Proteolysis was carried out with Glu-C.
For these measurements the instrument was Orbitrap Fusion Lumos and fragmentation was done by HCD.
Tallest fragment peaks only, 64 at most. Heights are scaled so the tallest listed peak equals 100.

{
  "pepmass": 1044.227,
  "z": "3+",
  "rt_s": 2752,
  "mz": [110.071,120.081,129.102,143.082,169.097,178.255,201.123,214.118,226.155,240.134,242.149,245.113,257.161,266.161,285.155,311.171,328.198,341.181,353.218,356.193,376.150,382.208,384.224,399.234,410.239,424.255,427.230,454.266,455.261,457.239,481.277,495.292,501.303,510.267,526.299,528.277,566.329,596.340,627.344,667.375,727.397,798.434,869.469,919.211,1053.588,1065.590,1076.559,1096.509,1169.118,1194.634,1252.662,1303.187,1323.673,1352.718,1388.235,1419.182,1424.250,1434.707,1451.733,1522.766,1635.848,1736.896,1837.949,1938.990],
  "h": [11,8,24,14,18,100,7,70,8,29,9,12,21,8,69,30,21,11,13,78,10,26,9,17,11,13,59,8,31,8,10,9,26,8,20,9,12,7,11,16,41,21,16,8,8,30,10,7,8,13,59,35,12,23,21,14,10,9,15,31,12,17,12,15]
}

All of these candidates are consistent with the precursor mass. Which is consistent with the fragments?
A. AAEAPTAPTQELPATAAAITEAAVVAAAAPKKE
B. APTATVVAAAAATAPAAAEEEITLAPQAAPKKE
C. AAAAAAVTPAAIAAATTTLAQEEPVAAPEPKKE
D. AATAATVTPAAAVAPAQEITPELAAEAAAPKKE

C, namely AAAAAAVTPAAIAAATTTLAQEEPVAAPEPKKE. Compare the matched b and y ions: 2 for A, 3 for B, 25 for C and 2 for D.

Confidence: confident
Labelled peaks:
mz,ion
501.303,y4
727.397,y6
798.434,y7
869.469,y8
1065.590,y10
1194.634,y11
1323.673,y12
1451.733,y13
1522.766,y14
1635.848,y15
1736.896,y16
1837.949,y17
1938.990,y18
1076.559,y21(2+)
1252.662,y25(2+)
1303.187,y26(2+)
1352.718,y27(2+)
1388.235,y28(2+)
143.082,b2
214.118,b3
285.155,b4
356.193,b5
427.230,b6
526.299,b7
627.344,b8
242.149,y4-H2O(2+)
1434.707,y13-NH3
257.161,a4
328.198,a5
399.234,a6
169.097,internal PA
201.123,internal VT
226.155,internal PK
240.134,internal PAA
341.181,internal TPAA
353.218,internal PAAI
424.255,internal PAAIA
495.292,internal PAAIAA